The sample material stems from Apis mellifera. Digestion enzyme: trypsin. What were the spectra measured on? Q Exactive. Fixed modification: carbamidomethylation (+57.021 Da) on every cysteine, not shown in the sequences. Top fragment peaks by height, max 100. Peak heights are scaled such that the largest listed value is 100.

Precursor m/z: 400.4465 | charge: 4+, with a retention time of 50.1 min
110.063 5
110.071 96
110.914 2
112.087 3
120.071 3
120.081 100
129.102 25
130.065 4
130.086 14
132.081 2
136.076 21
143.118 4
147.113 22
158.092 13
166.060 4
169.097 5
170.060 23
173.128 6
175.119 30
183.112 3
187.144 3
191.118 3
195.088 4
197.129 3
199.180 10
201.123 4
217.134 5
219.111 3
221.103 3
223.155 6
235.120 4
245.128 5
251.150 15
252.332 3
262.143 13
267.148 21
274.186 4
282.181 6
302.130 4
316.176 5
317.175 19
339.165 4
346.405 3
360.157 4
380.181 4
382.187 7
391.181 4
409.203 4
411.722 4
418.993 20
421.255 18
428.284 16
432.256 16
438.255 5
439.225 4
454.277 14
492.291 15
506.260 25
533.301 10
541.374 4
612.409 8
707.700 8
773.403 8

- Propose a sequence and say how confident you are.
  HLM[+15.9949]YQHGSHAFVR
How sure: fairly confident

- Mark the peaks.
  120.08 = imm. F, 110.07 = imm. H, 175.12 = y1, 136.08 = imm. Y, 421.26 = y3, 251.15 = b2, 492.29 = y4, 158.09 = y1-17, 773.40 = y7, 223.16 = a2, 274.19 = y2, 195.09 = internal-HG, 112.09 = imm. R-17, 219.11 = internal-AF, 191.12 = internal-AF-28

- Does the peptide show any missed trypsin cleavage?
  Missed cleavages: none.

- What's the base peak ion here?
  That peak, m/z 120.081, is imm. F: the immonium ion of phenylalanine.

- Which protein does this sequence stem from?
  Synaptic vesicle membrane protein VAT-1 homolog-like isoform X1 (409207, A0A7M7H0J4), residues 345 to 357.

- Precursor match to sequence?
  Expected m/z 400.4466; deviation -0.2 ppm.